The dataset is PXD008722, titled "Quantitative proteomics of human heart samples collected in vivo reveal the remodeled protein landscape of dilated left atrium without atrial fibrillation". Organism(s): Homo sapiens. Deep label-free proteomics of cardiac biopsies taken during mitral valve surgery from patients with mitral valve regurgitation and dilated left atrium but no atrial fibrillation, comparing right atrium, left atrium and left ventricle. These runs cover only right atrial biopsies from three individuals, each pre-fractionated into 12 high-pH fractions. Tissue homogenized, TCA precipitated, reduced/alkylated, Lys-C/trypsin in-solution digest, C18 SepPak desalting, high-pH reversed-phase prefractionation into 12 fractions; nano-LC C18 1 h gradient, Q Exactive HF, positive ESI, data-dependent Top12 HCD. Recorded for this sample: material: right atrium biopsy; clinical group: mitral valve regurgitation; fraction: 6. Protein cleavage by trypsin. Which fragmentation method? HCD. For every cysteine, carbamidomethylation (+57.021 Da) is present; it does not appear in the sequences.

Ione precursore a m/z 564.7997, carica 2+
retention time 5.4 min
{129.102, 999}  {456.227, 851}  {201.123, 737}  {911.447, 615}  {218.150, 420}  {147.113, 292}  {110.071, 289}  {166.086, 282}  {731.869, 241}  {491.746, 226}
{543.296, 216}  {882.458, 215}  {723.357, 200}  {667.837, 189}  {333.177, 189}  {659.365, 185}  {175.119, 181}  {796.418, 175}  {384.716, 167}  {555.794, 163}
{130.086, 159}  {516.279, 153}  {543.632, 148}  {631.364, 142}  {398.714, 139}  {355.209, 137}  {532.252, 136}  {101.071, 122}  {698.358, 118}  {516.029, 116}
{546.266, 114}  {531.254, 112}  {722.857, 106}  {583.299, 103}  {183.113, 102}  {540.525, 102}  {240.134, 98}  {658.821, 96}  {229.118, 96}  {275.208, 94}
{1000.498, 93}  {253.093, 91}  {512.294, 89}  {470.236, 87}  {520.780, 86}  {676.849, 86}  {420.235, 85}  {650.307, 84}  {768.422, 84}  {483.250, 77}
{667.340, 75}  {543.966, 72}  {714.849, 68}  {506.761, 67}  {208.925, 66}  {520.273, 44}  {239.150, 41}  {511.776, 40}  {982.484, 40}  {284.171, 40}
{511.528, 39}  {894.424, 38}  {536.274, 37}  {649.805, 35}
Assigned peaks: immonium Q 101.071, immonium H 110.071, y1-H2O 129.102, y1-NH3 130.086, y1 147.113, y2-NH3 201.123, y2 218.150, b2-NH3 239.150, int. HD 253.093, y3 333.177, b6^2 398.714, b7^2 456.227, y4 470.236, b8^2 491.746, b4 512.294, parent-H2O^2 555.794, a5 631.364, b5 659.365, a6 768.422, b6 796.418, b7-NH3 894.424, b7 911.447, b8 982.484
Candidate peptides: {"VRQQFHDAK": 0.99}
Mods: none
Calculated mass: 1127.5836 Da
Intensity explained: 57%
Cleavages seen: 5 of 8
Protein's organism: Homo sapiens
Observed mass: 1127.585 Da
Residues the ladder does not order: V1-Q4